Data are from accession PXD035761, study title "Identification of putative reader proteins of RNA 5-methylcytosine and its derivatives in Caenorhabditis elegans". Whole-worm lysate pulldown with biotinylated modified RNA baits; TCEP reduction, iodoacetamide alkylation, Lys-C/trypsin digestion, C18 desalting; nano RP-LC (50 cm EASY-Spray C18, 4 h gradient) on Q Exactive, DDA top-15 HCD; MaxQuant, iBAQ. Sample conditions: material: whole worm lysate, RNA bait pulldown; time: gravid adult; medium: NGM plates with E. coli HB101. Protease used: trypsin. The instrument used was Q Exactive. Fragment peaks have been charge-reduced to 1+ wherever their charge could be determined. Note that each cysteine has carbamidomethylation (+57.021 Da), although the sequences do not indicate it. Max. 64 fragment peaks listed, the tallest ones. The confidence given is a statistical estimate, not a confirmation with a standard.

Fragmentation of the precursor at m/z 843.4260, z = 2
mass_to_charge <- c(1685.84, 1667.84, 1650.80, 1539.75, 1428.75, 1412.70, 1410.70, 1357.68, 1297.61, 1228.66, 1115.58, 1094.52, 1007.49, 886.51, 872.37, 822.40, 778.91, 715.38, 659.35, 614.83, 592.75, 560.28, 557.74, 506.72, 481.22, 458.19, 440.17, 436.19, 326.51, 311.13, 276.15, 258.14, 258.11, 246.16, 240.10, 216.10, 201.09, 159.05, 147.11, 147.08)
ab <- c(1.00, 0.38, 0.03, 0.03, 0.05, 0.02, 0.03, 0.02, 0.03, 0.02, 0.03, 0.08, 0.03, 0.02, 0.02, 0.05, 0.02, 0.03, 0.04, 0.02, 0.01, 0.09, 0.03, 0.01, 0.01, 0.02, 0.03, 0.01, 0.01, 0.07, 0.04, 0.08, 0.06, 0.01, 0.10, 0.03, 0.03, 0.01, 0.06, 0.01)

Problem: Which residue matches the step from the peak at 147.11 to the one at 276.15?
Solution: The interval measures 129.04 and matches glutamate (E), residue mass 129.04.

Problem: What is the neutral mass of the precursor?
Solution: First m/z − 1.00728, then × 2: 1684.837 Da.

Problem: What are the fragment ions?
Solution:
| m/z | ion |
|---|---|
| 147.11 | y1 +K |
| 276.15 | y2 +E |
| 886.51 | y7 |
| 1115.58 | y9 +ND |
| 1228.66 | y10 +I |
| 614.83 | y10^2 |
| 1428.75 | y12 +AE |
| 778.91 | y13^2 +Q |
| 258.11 | b2 +EQ |
| 458.19 | b4 +AE |
| 1297.61 | b11 |
| 1410.70 | b12 +L |
| 1539.75 | b13 +E |
| 258.14 | y2-H2O |
| 240.10 | b2-H2O |
| 311.13 | b3-H2O |
| 440.17 | b4-H2O |
| 1685.84 | precursor |

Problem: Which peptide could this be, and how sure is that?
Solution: EQAEINDRLNNLEK
Reliability: 99%
Lower-ranked matches: none found

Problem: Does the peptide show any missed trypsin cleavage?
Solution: 1, namely after R8.